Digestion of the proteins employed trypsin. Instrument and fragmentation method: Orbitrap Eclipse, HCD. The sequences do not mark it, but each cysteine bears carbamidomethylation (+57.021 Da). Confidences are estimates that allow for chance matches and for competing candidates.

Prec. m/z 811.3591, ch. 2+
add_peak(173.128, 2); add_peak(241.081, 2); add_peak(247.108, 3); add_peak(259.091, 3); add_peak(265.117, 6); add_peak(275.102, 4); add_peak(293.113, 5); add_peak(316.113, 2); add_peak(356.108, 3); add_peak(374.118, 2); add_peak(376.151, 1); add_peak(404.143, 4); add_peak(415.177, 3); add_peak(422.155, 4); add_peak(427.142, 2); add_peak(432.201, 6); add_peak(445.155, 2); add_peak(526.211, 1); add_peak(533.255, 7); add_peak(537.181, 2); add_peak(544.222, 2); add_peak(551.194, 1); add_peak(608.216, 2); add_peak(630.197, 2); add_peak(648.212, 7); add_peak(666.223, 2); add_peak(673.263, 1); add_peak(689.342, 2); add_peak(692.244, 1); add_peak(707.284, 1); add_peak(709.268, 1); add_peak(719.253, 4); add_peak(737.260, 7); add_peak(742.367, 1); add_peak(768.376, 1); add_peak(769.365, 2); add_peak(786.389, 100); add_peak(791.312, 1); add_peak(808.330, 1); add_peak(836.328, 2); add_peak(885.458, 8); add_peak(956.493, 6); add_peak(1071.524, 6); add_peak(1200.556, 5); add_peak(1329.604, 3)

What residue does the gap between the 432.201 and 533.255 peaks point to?
Spacing 101.054 -> threonine (T), residue mass 101.048.

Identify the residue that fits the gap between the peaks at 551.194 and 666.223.
Subtraction gives 115.029, which matches the residue mass of aspartate (D) (115.027).

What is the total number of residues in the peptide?
14 residues.

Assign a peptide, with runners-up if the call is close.
EYEEDAVPGVTPCR (prob. 99%)

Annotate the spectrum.
432.20  y3
533.26  y4
689.34  y6
786.39  y7
885.46  y8
956.49  y9
1071.52  y10
1200.56  y11
1329.60  y12
293.11  b2
422.16  b3
551.19  b4
666.22  b5
737.26  b6
836.33  b7
415.18  y3-NH3
768.38  y7-H2O
769.37  y7-NH3
275.10  b2-H2O
404.14  b3-H2O
648.21  b5-H2O
719.25  b6-H2O
265.12  a2
709.27  a6
808.33  a7
241.08  EE-H2O internal
259.09  EE internal
316.11  EDA internal
356.11  EED-H2O internal
374.12  EED internal
445.16  EEDA internal
537.18  YEED internal

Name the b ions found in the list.
b2, b3, b4, b5, b6 and b7.

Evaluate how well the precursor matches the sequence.
Referenced to the computed m/z of 811.3618, the error is -3.3 ppm.

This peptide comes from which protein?
Solute carrier family 26 member 6-like protein (H671_4g13293, A0A061I4F6), residues 1108 to 1121; number of other genes with the same peptide: 2.